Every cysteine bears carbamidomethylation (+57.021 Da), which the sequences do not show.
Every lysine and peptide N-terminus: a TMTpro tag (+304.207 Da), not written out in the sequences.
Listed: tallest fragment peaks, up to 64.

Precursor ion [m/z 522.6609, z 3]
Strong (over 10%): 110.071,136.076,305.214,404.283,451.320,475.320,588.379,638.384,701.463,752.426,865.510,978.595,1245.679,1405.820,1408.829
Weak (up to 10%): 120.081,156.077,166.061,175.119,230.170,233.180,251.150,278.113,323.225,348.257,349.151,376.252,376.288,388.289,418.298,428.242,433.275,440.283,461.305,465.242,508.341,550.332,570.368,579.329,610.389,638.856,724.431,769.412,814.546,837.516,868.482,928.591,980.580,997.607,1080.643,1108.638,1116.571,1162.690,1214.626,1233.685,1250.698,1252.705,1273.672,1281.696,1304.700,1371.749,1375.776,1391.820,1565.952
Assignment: VAYNILHK (confidence 0.99)
PTMs: only the fixed ones | Chemical formula: C61[13C]14H122N14[15N]4O17 | Share of listed intensity explained: 72% | Source protein: Disco-interacting protein 2 homolog C (Dip2c, D3ZZB0) | Position in protein: 418-425 | Neutral mass: 1564.961 Da
Fragment assignments: y1 +K at 451.320; y2 +H at 588.379; y3 +L at 701.463; y4 +I at 814.546; y5 +N at 928.591; y7 +AY at 1162.690; b1 +V at 404.283; b2 +A at 475.320; b3 +Y at 638.384; b4 +N at 752.426; b5 +I at 865.510; b6 +L at 978.595; y2-H2O at 570.368; a1 at 376.288; a3 at 610.389; a4 at 724.431; a5 at 837.516; internal LH at 251.150; internal YN at 278.113; internal AYN at 349.151; imm(H) at 110.071; imm(Y) at 136.076; whole tag at 305.214

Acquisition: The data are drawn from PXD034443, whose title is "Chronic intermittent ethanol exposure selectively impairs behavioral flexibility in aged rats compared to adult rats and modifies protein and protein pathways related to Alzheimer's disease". The origin of the sample is Rattus norvegicus. Experimental condition: material: hippocampus; time: aged (70 weeks old at start); tmt mix: ethanol gavage and water gavage rats; fraction: 19. Protein digestion was performed with trypsin. Acquired on Q Exactive HF.